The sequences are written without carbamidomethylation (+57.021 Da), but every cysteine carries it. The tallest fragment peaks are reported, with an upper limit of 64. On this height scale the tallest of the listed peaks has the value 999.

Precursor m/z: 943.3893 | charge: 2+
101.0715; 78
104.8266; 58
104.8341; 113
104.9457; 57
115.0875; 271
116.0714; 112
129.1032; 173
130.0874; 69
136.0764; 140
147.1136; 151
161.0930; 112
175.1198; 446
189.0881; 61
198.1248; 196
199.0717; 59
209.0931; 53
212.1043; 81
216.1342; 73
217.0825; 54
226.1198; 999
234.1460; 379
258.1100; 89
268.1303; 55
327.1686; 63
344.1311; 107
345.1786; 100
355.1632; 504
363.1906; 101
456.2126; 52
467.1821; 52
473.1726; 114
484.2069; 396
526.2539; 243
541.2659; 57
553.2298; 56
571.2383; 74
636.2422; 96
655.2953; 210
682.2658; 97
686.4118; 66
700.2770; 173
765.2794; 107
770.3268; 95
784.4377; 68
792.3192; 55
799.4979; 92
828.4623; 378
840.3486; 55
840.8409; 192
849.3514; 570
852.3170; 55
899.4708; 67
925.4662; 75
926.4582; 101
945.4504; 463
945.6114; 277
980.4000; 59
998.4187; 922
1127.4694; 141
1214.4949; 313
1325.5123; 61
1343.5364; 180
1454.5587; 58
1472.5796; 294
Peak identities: 101.0715 [imm. Q], 129.1032 [y1-H2O], 130.0874 [y1-NH3], 136.0764 [imm. Y], 147.1136 [y1], 161.0930 [a2], 189.0881 [b2], 198.1248 [PQ-CO internal], 199.0717 [ES-H2O internal], 216.1342 [y2-H2O], 217.0825 [ES internal], 226.1198 [PQ internal], 234.1460 [y2], 258.1100 [QE internal], 268.1303 [b3-H2O], 327.1686 [TPQ internal], 344.1311 [PMD internal], 345.1786 [y3-H2O], 355.1632 [PQE internal], 363.1906 [y3], 456.2126 [TPQE internal], 473.1726 [EPMD internal], 484.2069 [PQEE internal], 526.2539 [y4], 571.2383 [PQEES internal], 655.2953 [y5], 765.2794 [PMDEYE internal], 770.3268 [y6], 840.3486 [y14-H2O++], 840.8409 [y14-NH3++], 849.3514 [y14++], 980.4000 [y8-H2O], 998.4187 [y8], 1127.4694 [y9], 1214.4949 [y10], 1343.5364 [y11], 1454.5587 [y12-H2O], 1472.5796 [y12]
Candidate peptides: {"STPQEESEPMDEYESK": "99%"}
Mods: none
Calculated mass: 1884.7571 Da
Error: +3.7 ppm
Intensity explained: 69%
Bond coverage: 12 of 15
Protein: Bola-like protein (CAALFM_C701440WA, Q5AGV3)
Residues: 38-53
Taxon: Candida albicans
Neutral mass: 1884.764 Da
Specificity: one end was not made by the enzyme
Order taken from the database: S1-T2, P3-Q4, P9-M10

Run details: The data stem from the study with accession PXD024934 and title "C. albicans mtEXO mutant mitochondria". Material from Candida albicans was analysed. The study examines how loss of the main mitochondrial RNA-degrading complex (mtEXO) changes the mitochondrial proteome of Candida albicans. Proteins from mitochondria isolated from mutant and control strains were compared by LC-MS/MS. Sample conditions: material: isolated mitochondria; extract: FASP trypsin digest. The enzyme used for digestion was trypsin. Which instrument and fragmentation? LTQ Orbitrap Elite and HCD.